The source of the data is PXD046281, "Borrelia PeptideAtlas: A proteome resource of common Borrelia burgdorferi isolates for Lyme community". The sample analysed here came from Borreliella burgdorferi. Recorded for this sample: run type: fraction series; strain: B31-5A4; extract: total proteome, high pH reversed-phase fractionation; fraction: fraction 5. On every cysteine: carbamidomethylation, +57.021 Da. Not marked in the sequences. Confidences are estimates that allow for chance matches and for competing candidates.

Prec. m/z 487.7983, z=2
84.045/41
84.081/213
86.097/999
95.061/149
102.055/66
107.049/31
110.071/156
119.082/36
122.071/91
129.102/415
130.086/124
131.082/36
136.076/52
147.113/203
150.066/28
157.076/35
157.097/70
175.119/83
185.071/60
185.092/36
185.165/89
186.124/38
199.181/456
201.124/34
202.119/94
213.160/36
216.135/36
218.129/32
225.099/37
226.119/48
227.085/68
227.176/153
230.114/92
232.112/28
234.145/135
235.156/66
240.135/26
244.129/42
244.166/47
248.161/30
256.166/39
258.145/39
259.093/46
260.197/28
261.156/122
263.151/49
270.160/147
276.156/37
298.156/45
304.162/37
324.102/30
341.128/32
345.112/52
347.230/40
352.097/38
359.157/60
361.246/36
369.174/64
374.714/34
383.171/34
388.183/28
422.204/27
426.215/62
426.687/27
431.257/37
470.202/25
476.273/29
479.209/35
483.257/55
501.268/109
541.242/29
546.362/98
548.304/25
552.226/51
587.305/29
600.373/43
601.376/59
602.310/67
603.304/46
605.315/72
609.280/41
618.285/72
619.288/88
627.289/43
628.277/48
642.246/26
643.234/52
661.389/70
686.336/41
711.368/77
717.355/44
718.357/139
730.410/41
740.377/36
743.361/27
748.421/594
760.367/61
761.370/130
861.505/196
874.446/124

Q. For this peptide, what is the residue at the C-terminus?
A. K = lysine.

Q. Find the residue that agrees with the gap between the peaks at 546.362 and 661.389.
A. Difference 115.027, in line with asparagine (N) with deamidation (residue mass 115.027).

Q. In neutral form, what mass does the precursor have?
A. The expression (m/z − 1.00728) × 2 evaluates to 973.582 Da.

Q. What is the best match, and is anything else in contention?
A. ILSN[Deamidated]GKLTK
P(correct): 99%

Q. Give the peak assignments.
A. imm(K-NH3) 84.081, imm(L/I) 86.097, y1-H2O 129.102, y1-NH3 130.086, y1 147.113, a2 199.181, b2 227.176, y2 248.161, y3 361.246, y7²⁺ 374.714, int SN[Deamidated]GK 388.183, y8²⁺ 431.257, y5 546.362, y6 661.389, y7-H2O 730.410, y7 748.421, y8 861.505

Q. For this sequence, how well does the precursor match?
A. The calculated m/z is 487.7977, so the error is +1.3 ppm.